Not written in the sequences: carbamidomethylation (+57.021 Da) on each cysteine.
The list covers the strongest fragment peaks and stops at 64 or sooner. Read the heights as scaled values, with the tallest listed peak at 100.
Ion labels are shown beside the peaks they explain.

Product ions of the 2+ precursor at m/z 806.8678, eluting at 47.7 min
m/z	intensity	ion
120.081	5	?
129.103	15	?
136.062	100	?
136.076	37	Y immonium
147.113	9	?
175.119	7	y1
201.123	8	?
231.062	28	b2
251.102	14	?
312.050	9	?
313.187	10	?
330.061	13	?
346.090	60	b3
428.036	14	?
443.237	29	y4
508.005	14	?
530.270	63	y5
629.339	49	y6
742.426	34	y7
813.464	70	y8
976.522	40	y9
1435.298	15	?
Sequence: DDDYQYALVSGPNR, probability 99%
Mods: none; Elemental formula: C69H101N19O26; Order not shown by the fragments: Y4-Q5, G11-N13

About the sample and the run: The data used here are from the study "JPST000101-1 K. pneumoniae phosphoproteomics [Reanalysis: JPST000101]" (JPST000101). Sample origin: Klebsiella pneumoniae. Conditions of this sample: extract: phosphopeptide enrichment. The proteins were cleaved with trypsin. Spectrometer: TripleTOF 5600.